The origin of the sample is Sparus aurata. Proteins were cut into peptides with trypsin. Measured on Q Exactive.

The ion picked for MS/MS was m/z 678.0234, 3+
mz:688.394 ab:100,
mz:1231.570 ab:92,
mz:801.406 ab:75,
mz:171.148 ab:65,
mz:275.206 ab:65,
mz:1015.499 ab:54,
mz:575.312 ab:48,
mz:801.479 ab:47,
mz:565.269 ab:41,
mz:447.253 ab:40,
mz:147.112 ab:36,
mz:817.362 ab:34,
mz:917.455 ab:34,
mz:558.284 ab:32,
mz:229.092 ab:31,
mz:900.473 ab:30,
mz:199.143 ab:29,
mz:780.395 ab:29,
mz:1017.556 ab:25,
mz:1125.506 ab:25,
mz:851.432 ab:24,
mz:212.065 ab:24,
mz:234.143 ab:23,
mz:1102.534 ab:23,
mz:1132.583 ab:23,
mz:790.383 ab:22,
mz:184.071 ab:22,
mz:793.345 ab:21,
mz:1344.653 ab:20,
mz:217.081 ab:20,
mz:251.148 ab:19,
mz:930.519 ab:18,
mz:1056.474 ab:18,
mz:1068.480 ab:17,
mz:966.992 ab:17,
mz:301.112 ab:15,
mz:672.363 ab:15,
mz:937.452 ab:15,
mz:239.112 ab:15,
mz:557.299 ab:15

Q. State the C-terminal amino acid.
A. Lysine (K)

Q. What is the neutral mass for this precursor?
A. With 1.00728 as the proton mass, (m/z − 1.00728) × 3 = 2031.048 Da.

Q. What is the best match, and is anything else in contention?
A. VVSRTEEVDSEIIQGDKK
Reliability: 0.99

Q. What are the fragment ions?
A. 147.112 [y(1)], 275.206 [y(2)], 447.253 [y(4)], 575.312 [y(5)], 688.394 [y(6)], 801.479 [y(7)], 930.519 [y(8)], 1017.556 [y(9)], 1132.583 [y(10)], 917.455 [y(16)²⁺], 966.992 [y(17)²⁺], 199.143 [b(2)], 672.363 [b(6)], 801.406 [b(7)], 900.473 [b(8)], 1015.499 [b(9)], 1102.534 [b(10)], 1231.570 [b(11)], 1344.653 [b(12)], 557.299 [y(5)-H2O], 558.284 [y(5)-NH3], 171.148 [a(2)], 217.081 [SE internal], 301.112 [QGD internal]

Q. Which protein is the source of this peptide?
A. Keratin 97 (LOC115578798, A0A671TRP5), residues 413 to 430.

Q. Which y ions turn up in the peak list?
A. y1, y2, y4, y5, y6, y7, y8, y9, y10, y16 and y17.

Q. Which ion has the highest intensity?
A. Identity of m/z 688.394: y(6) - the last 6 residues (IQGDKK), charge 1+.